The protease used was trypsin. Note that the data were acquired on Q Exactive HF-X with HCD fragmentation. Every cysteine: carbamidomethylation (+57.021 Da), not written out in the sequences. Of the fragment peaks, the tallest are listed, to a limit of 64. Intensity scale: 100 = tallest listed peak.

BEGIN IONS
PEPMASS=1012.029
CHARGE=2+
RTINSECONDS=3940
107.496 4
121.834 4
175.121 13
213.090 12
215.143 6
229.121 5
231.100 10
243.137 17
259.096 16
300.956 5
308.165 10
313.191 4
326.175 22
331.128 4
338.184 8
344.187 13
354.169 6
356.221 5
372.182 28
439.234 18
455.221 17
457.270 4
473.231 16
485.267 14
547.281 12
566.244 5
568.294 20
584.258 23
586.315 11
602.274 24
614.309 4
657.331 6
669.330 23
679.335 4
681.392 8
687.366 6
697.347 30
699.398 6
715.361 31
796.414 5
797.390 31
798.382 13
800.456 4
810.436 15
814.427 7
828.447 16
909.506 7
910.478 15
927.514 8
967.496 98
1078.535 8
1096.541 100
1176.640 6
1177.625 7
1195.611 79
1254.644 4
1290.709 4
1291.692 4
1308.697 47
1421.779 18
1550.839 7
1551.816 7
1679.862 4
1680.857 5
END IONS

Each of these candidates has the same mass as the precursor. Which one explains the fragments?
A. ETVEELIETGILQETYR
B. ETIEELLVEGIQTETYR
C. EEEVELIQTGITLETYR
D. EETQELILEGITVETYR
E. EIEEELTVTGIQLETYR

Candidate B.

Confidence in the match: 0.99
Peak assignments: 175.121: y_1 | 213.090: b_2-H2O | 215.143: internal TI | 229.121: internal VE | 231.100: b_2 | 243.137: internal IE | 259.096: internal EE | 326.175: b_3-H2O | 338.184: y_2 | 344.187: b_3 | 354.169: internal IEE-H2O | 356.221: internal ELL | 372.182: internal IEE | 439.234: y_3 | 455.221: b_4-H2O | 473.231: b_4 | 485.267: internal IEEL | 584.258: b_5-H2O | 602.274: b_5 | 669.330: y_5 | 687.366: a_6 | 697.347: b_6-H2O | 715.361: b_6 | 797.390: y_6 | 810.436: b_7-H2O | 828.447: b_7 | 909.506: b_8-H2O | 910.478: y_7 | 927.514: b_8 | 967.496: y_8 | 1078.535: y_9-H2O | 1096.541: y_9 | 1195.611: y_10 | 1308.697: y_11 | 1421.779: y_12 | 1550.839: y_13 | 1679.862: y_14 | 1680.857: y_14 isotope